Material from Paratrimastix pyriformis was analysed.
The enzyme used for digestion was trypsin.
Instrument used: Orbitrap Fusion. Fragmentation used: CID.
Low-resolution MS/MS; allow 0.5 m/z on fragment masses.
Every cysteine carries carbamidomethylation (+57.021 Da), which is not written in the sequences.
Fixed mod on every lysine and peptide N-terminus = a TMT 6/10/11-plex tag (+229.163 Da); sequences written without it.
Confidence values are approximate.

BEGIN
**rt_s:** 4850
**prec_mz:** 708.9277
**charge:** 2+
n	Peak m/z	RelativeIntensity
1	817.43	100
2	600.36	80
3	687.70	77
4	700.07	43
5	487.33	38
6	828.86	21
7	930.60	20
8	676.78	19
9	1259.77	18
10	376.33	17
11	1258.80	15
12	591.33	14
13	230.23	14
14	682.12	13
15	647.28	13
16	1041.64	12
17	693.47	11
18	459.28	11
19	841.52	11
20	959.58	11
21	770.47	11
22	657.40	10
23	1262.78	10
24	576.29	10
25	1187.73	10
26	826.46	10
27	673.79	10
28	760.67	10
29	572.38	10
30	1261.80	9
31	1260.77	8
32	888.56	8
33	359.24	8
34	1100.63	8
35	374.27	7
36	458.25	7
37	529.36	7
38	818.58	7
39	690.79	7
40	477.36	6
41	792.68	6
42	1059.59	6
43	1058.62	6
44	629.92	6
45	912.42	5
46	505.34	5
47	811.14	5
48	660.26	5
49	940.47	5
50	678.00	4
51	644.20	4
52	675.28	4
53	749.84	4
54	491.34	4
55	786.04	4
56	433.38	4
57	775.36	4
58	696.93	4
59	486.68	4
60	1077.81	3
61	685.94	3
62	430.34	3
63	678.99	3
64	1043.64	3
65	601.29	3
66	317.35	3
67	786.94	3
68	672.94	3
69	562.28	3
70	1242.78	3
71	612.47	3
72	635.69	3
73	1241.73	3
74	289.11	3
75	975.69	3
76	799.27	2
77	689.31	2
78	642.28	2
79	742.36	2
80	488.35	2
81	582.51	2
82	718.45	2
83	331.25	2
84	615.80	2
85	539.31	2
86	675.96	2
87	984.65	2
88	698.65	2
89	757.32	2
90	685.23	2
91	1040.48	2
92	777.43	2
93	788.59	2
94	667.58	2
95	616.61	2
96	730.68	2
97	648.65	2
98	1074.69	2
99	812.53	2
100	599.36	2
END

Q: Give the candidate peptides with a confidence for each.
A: EVAQLAAEK
Certainty: 99%

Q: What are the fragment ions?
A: p-H2O²⁺ = 700.07 | y2-H2O = 487.33 | y1 = 376.33 | y4 = 647.28 | b8 = 1041.64 | b6 = 841.52 | y7 = 959.58 | b5 = 770.47 | b4 = 657.40 | y3 = 576.29 | y5 = 760.67 | y6 = 888.56 | b1 = 359.24 | b2 = 458.25 | b3 = 529.36 | y8 = 1058.62 | y2 = 505.34 | a2 = 430.34 | a1 = 331.25

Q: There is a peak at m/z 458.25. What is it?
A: The ion observed at m/z 458.25 is b2. It represents the first 2 residues (EV), charge 1+.